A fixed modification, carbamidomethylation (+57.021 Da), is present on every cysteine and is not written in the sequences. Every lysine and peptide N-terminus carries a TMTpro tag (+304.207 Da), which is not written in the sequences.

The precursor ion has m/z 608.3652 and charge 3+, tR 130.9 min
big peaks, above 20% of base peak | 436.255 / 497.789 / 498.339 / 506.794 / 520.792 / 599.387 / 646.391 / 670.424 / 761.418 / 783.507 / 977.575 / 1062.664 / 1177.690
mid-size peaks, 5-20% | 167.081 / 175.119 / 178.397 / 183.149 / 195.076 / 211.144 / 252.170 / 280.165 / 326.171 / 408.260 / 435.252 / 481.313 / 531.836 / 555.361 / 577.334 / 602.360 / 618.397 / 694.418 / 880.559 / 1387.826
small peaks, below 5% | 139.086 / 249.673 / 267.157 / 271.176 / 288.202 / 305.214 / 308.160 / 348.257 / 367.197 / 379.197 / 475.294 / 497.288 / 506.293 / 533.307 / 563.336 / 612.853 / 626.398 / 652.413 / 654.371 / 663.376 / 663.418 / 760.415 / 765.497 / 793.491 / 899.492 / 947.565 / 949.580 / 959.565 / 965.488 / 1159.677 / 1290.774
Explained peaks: 175.119: y1+ +R, 288.202: y2+ +I, 498.339: y4+ +PI, 249.673: y4++, 599.387: y5+ +T, 670.424: y6+ +A, 783.507: y7+ +L, 880.559: y8+ +P, 949.580: y9+ +S[-18.0106], 475.294: y9++, 1062.664: y10+ +L, 531.836: y10++, 1177.690: y11+ +D, 1290.774: y12+ +L, 1387.826: y13+ +P, 694.418: y13++, 436.255: b1+ +M, 533.307: b2+ +P, 646.391: b3+ +L, 761.418: b4+ +D, 271.176: y2-NH3+, 481.313: y4-NH3+, 652.413: y6-H2O+, 765.497: y7-H2O+, 1159.677: y11-H2O+, 408.260: a1+, 618.397: a3+, 602.360: prec-H2O+++, 139.086: internal S[-18.0106]P-CO, 167.081: internal S[-18.0106]P, 183.149: internal PL-CO, 211.144: internal PL, 280.165: internal LS[-18.0106]P, 326.171: internal PLD, 305.214: whole tag
Putative peptide: MPLDLS[-18.0106]PLATPIIR [90%]
Calculated monoisotopic mass: 1822.0711 Da
Bond coverage: 12 of 13
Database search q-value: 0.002
Protein: Cyclic AMP-dependent transcription factor ATF-2 (ATF2, P15336)
Taxon: Homo sapiens
Residues whose order the peaks leave open: P11-I12

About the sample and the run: organism=Homo sapiens. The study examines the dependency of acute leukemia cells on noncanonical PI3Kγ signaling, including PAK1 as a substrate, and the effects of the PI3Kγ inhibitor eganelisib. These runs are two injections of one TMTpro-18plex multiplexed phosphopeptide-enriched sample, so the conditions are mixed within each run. The sample: extract: phosphopeptide enrichment (Fe-NTA). Protein digestion was performed with trypsin. The fragmentation method was HCD, and the measurements were made on Orbitrap Fusion Lumos.